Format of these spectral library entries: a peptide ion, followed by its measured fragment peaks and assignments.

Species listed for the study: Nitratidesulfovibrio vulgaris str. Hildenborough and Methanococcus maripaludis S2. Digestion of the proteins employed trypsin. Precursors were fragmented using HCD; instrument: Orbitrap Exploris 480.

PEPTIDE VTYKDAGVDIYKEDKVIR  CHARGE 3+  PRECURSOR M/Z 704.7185
BEGIN PEAKS
> mz:110.072 ab:5
> mz:128.107 ab:8
> mz:129.102 ab:78
> mz:136.076 ab:53 (Imm-Y)
> mz:173.129 ab:27 (a2)
> mz:175.119 ab:14 (y1)
> mz:201.124 ab:30 (b2)
> mz:237.123 ab:11
> mz:242.151 ab:6
> mz:244.167 ab:9
> mz:251.151 ab:6
> mz:292.166 ab:28 (YK internal)
> mz:343.162 ab:5 (DAGV internal)
> mz:346.174 ab:11 (b3-H2O)
> mz:347.184 ab:6
> mz:387.271 ab:7 (y3)
> mz:407.194 ab:6 (YKD internal)
> mz:442.266 ab:5
> mz:444.270 ab:23 (y7^2)
> mz:475.237 ab:7 (b9^2)
> mz:484.254 ab:5
> mz:515.368 ab:26 (y4)
> mz:525.802 ab:22 (y8^2)
> mz:582.344 ab:31 (y9^2)
> mz:583.658 ab:17 (y15^3)
> mz:583.992 ab:21 (y15^3+i)
> mz:584.319 ab:10
> mz:586.286 ab:5
> mz:607.308 ab:9 (b5)
> mz:630.393 ab:18 (y5)
> mz:638.012 ab:39 (y16^3)
> mz:639.855 ab:9 (y10^2)
> mz:666.023 ab:5
> mz:671.696 ab:51 (y17^3)
> mz:675.020 ab:6
> mz:675.359 ab:10
> mz:678.349 ab:7 (b6)
> mz:690.379 ab:5
> mz:695.875 ab:8
> mz:698.715 ab:28 (precursor-H2O^3)
> mz:717.903 ab:17 (y12^2)
> mz:749.350 ab:8
> mz:753.420 ab:44 (y13^2)
> mz:759.436 ab:56 (y6)
> mz:801.932 ab:5 (y14-H2O^2)
> mz:802.426 ab:8 (y14-NH3^2)
> mz:810.935 ab:100 (y14^2)
> mz:834.431 ab:7 (b8)
> mz:850.397 ab:5
> mz:862.437 ab:8
> mz:866.464 ab:5 (y15-NH3^2)
> mz:874.982 ab:61 (y15^2)
> mz:887.532 ab:39 (y7)
> mz:949.466 ab:30 (b9)
> mz:956.513 ab:55 (y16^2)
> mz:967.510 ab:8
> mz:1007.043 ab:11 (y17^2)
> mz:1050.593 ab:36 (y8)
> mz:1062.547 ab:12 (b10)
> mz:1068.546 ab:6
> mz:1158.624 ab:6
> mz:1163.678 ab:6 (y9)
> mz:1225.612 ab:7 (b11)
> mz:1278.707 ab:9 (y10)
END PEAKS
Assignment confidence: 99%

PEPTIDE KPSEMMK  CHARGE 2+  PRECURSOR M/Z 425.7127
BEGIN PEAKS
> mz:101.108 ab:3 (a1)
> mz:104.053 ab:6 (Imm-M)
> mz:111.092 ab:1
> mz:129.102 ab:28 (y1-H2O)
> mz:130.086 ab:8 (y1-NH3)
> mz:147.113 ab:13 (y1)
> mz:165.138 ab:1
> mz:185.091 ab:2 (PS internal)
> mz:208.144 ab:1 (b2-H2O)
> mz:209.128 ab:1 (b2-NH3)
> mz:226.154 ab:3 (b2)
> mz:278.154 ab:7 (y2)
> mz:296.123 ab:2 (PSE-H2O internal)
> mz:314.135 ab:9 (PSE internal)
> mz:348.121 ab:3 (SEM internal)
> mz:361.663 ab:14 (y6^2)
> mz:361.713 ab:1
> mz:369.177 ab:1
> mz:408.194 ab:2
> mz:409.195 ab:7 (y3)
> mz:416.706 ab:4 (precursor-H2O^2)
> mz:417.198 ab:22 (precursor-NH3^2)
> mz:442.229 ab:4 (b4)
> mz:445.177 ab:15 (PSEM internal)
> mz:500.220 ab:5
> mz:538.240 ab:3 (y4)
> mz:548.218 ab:2
> mz:556.247 ab:3 (b5-NH3)
> mz:558.205 ab:2
> mz:573.270 ab:7 (b5)
> mz:576.216 ab:7 (PSEMM internal)
> mz:594.222 ab:2
> mz:607.255 ab:1 (y5-H2O)
> mz:611.287 ab:1
> mz:625.270 ab:17 (y5)
> mz:628.313 ab:3
> mz:686.306 ab:2 (b6-H2O)
> mz:687.285 ab:3 (b6-NH3)
> mz:704.313 ab:12 (b6)
> mz:722.323 ab:100 (y6)
> mz:750.319 ab:1
END PEAKS
Assignment confidence: 99%